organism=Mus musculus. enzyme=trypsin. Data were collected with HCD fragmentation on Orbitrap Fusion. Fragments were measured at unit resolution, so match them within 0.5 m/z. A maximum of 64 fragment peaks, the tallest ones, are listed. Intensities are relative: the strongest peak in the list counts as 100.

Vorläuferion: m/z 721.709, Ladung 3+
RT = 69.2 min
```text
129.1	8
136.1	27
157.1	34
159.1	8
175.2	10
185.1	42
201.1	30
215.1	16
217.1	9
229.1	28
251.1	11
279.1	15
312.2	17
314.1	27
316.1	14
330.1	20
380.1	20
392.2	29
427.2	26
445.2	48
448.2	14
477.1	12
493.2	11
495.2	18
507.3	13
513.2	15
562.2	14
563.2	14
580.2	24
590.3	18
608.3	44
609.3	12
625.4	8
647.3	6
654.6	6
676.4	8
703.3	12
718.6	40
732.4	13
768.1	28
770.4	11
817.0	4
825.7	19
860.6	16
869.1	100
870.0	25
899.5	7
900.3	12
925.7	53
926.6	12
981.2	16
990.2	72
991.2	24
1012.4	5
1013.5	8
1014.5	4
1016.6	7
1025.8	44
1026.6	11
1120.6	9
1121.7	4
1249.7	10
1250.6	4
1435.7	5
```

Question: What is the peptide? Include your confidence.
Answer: LAEISDVWEEMKTTLKNR
Probability correct: 99%
Could also be: none

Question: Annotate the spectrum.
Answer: 869.1 [y_14++]; 990.2 [y_16++]; 925.7 [y_15++]; 1025.8 [y_17++]; 185.1 [b_2]; 718.6 [y_11++]; 157.1 [a_2 or y_1-H2O]; 768.1 [y_12++]; 314.1 [b_3]; 427.2 [b_4]; 825.7 [y_13++]; 981.2 [y_16-H2O++]; 860.6 [y_7]; 513.2 [y_4-NH3 or b_9-H2O++]; 316.1 [y_5++]; 732.4 [y_6]; 175.2 [y_1]; 1249.7 [y_10]; 1120.6 [y_9]; 159.1 [immonium W]; 625.4 [y_10++]; 1016.6 [y_17-H2O++]; 1435.7 [y_11]; 1121.7 [y_9 isotope]; 1250.6 [y_10 isotope]

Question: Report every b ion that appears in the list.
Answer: b2, b3 and b4.

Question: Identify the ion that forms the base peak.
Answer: Identity of m/z 869.1: y_14++ - the last 14 residues (SDVWEEMKTTLKNR), charge 2+.